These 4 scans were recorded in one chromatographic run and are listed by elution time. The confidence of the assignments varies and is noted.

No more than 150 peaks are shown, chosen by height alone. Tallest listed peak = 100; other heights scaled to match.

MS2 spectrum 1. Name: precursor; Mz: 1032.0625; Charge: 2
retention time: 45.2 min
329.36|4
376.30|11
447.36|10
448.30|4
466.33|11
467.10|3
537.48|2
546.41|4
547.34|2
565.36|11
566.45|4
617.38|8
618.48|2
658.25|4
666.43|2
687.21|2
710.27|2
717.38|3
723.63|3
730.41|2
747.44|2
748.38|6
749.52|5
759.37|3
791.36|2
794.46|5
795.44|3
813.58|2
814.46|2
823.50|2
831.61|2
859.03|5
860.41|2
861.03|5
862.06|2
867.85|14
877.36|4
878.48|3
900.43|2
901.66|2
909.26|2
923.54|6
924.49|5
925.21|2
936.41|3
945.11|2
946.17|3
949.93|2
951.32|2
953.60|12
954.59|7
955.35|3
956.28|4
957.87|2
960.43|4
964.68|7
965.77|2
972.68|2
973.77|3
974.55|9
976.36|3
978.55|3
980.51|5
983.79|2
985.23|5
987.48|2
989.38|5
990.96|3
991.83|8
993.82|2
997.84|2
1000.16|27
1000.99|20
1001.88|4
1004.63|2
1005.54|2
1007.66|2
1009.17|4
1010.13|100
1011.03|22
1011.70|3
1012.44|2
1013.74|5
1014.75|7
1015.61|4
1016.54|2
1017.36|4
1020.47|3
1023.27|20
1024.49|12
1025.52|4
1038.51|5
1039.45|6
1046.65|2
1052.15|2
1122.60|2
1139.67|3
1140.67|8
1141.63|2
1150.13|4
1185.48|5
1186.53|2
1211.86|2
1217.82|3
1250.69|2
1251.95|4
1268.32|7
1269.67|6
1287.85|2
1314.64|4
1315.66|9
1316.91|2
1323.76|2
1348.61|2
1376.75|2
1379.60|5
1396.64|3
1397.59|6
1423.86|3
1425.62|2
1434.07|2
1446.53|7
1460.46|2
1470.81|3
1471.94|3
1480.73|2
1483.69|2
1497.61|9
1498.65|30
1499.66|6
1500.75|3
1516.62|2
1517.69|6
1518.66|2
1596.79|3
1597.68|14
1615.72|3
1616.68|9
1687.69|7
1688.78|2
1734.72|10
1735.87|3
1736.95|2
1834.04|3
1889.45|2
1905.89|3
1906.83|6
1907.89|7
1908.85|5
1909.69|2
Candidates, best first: {"(+229.16)-VHVTQEDFEMAVAK(+229.16) as its M+1 isotope": "98%"}
From protein: 26S proteasome regulatory subunit 8 (Psmc5, P62196)
Labelled peaks:
1498.65,b11-H2O
867.85,y13^2
1597.68,b12-H2O
565.36,b3
466.33,b2
376.30,y1
447.36,y2
1497.61,y11
617.38,y4
923.54,b6
748.38,y5
794.46,b5
1038.51,b7
1314.64,b9
546.41,y3
566.45,b3+i
329.36,b1
1139.67,y8
1596.79,y12
795.44,b5+i
1615.72,b12
1020.47,b7-H2O
1396.64,y10
1480.73,y11-NH3
1250.69,y9-H2O
666.43,b4
618.48,y4+i

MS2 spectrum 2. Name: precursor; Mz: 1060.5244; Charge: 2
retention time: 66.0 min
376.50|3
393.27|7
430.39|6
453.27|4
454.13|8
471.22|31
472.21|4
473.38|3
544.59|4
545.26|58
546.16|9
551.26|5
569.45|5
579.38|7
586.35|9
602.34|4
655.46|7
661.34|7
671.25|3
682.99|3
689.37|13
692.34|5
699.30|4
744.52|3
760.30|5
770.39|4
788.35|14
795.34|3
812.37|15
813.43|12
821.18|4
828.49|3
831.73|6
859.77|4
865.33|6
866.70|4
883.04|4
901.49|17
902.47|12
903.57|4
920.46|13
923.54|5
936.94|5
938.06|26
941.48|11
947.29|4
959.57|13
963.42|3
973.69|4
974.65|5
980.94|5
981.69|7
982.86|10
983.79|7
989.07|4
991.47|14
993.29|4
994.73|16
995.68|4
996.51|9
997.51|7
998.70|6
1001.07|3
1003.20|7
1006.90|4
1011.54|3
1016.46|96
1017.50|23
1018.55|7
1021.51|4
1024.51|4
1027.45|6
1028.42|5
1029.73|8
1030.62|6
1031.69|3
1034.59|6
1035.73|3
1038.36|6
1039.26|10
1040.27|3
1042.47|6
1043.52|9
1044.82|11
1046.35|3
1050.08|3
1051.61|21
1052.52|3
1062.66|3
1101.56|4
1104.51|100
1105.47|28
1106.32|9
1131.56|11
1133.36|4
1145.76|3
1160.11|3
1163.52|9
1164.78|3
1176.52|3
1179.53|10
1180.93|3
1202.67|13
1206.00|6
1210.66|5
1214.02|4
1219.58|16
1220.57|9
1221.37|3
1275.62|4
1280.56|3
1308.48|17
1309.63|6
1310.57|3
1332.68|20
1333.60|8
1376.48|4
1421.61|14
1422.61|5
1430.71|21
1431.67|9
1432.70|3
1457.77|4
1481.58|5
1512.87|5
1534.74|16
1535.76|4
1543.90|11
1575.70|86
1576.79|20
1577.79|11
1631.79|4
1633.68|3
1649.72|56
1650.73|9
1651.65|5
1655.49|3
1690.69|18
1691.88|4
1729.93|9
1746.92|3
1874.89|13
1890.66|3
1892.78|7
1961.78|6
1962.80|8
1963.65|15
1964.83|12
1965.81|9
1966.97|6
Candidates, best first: unassigned

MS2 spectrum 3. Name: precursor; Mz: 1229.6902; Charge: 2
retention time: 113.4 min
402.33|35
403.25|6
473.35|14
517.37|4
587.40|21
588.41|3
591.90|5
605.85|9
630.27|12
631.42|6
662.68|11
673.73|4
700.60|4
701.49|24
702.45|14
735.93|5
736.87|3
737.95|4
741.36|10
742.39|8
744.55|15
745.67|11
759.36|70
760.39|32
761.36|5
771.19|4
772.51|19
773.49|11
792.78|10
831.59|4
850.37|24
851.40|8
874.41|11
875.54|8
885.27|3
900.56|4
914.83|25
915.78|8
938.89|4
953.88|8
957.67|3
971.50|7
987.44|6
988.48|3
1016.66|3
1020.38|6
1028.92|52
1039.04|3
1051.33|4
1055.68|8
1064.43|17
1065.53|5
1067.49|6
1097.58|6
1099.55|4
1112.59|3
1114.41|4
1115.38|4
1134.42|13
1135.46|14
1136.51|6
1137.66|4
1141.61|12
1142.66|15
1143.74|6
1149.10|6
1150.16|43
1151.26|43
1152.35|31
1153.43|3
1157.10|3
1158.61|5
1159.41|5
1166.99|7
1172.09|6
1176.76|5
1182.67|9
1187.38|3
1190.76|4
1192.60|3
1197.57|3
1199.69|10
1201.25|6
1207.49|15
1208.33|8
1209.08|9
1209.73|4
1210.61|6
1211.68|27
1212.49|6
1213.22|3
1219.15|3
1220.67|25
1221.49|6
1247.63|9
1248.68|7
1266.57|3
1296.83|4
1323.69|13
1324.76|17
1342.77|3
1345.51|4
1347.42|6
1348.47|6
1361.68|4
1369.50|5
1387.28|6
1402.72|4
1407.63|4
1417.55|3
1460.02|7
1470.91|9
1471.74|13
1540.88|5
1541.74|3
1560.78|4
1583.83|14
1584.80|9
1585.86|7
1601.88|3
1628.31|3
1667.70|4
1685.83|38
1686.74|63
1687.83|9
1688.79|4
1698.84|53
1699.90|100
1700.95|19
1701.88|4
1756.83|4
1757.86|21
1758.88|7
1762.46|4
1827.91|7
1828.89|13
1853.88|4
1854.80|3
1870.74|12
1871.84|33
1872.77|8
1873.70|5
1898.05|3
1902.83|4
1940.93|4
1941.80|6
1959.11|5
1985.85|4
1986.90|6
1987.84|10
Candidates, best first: {"(+229.16)-K(+229.16)NAPC(+125.05)ILFIDEIDAVGR as its M+1 isotope": "90%", "(+229.16)-K(+229.16)N(+0.98)APC(+125.05)ILFIDEIDAVGR": "10%"}
The extra dalton could be deamidation or an isotope peak.
From protein: Mitochondrial inner membrane m-AAA protease component AFG3L2 (Afg3l2, Q8JZQ2)
Labelled peaks, assuming the first:
759.36,y7
1698.84,b10
1028.92,b13^2
1685.83,y14
402.33,y4
760.39,y7+i
701.49,b2
587.40,b1
772.51,b3
744.55,a3
1583.83,b9
702.45,b2+i
1134.42,y10
1323.69,b7
630.27,y6
773.49,b3+i
874.41,y8
741.36,y7-H2O
1470.91,b8
1584.80,b9+i
1247.63,y11
1182.67,a6
875.54,y8+i
1827.91,b11
1248.68,y11+i
1210.61,b6
403.25,y4+i
631.42,y6+i
1097.58,b5
987.44,y9
1853.88,y16-NH3
1756.83,y15
517.37,y5
988.48,y9+i
1342.77,y12-H2O
1854.80,y16-NH3+i
1192.60,b6-H2O
588.41,b1+i

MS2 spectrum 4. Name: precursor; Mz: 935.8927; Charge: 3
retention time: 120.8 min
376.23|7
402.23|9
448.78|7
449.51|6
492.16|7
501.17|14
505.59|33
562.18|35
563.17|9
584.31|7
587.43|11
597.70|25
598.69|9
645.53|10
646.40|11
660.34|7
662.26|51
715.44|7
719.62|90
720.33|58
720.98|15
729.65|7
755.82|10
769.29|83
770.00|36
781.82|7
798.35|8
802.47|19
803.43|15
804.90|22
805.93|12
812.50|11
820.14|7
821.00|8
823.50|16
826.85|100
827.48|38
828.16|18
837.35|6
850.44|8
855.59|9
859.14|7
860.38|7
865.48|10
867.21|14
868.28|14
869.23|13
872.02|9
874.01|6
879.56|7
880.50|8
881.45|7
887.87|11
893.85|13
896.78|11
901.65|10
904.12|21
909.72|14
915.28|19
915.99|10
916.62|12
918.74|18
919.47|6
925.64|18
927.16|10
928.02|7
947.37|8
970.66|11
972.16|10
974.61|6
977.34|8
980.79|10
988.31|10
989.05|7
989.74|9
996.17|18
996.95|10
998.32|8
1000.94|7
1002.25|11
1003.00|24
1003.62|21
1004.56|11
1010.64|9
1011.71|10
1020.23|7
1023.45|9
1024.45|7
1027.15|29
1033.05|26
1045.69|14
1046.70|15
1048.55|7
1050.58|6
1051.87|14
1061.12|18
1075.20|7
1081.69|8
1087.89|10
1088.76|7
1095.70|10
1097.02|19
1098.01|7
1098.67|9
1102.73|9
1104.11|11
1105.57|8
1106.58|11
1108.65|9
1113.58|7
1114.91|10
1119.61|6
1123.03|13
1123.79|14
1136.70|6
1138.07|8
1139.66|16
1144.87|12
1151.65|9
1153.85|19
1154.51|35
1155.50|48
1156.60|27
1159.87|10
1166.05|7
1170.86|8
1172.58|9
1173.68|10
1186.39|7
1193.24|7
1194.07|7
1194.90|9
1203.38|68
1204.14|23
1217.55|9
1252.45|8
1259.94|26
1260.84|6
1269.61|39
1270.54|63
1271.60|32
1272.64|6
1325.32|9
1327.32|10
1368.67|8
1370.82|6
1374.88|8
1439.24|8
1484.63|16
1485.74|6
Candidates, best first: {"(+229.16)-K(+229.16)PLVIIAEDVDGE(-18.01)ALSTLVLNR": "55%", "(+229.16)-K(+229.16)PLVIIAEDVD(-18.01)GEALSTLVLNR": "25%", "anything else": "20%"}
The site of the modification is ambiguous.
Labelled peaks, assuming the first:
826.85,b11^2
719.62,b9^2
662.26,b8^2
1269.61,y12
1154.51,y11
562.18,b6^2
505.59,b5^2
597.70,b7^2
802.47,y7
501.17,y4
896.78,b4
587.43,b1
402.23,y3
1368.67,y13
715.44,y6
879.56,b4-NH3

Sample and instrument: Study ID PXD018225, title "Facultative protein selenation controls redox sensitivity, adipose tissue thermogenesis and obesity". The sample was prepared from Mus musculus. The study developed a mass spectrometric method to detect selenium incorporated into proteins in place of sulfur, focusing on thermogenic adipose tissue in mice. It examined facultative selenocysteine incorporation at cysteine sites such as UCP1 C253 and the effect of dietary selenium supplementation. Proteolysis: trypsin. For these measurements the instrument was LTQ Orbitrap Velos and fragmentation was done by CID. The fragment scans are low resolution (about ±0.5 m/z).